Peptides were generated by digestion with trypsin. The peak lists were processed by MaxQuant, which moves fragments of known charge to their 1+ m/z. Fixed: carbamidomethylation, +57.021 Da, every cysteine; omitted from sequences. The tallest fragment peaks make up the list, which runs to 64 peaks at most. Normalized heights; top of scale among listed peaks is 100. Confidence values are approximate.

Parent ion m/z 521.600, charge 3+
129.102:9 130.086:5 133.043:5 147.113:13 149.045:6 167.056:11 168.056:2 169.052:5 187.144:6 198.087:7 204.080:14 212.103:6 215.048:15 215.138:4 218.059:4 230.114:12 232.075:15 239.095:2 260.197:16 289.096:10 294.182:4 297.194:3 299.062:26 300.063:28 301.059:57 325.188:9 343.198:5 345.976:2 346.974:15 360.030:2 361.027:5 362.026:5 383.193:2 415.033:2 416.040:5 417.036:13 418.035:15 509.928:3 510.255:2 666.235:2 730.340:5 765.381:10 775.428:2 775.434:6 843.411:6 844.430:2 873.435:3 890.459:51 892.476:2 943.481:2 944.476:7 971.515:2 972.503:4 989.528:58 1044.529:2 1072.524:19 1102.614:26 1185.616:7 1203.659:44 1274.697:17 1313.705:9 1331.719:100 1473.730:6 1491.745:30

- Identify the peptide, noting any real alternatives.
  * ACGATIVN[+0.9840]RTEELK, probability 95%

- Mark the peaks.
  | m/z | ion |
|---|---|
| 129.10 | y1-H2O |
| 130.09 | y1-NH3 |
| 133.04 | immonium C(cam) |
| 147.11 | y1 |
| 187.14 | internal TI-CO |
| 204.08 | a2 |
| 212.10 | internal GAT-H2O |
| 215.14 | internal TI |
| 218.06 | internal CG |
| 230.11 | internal GAT |
| 232.08 | b2 |
| 260.20 | y2 |
| 289.10 | b3 |
| 343.20 | internal GATI |
| 775.43 | y6 |
| 873.44 | y7-NH3 |
| 890.46 | y7 |
| 971.52 | y8-H2O |
| 972.50 | y8-NH3 |
| 989.53 | y8 |
| 1102.61 | y9 |
| 1203.66 | y10 |
| 1274.70 | y11 |
| 1313.71 | y12-H2O |
| 1331.72 | y12 |
| 1473.73 | y13-H2O |
| 1491.75 | y13 |

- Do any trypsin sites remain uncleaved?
  After R9; 1 in total.

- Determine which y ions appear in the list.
  y1, y2, y6, y7, y8, y9, y10, y11, y12 and y13.

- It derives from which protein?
  T-complex protein 1 subunit gamma (LOC118274007, A0A2H1VVJ7, Spodoptera frugiperda), residues 327 to 340 (shared; other genes: 1).

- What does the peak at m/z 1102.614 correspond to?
  Ion: y9. m/z: 1102.614. Corresponds to the last 9 residues (IVNRTEELK), charge 1+.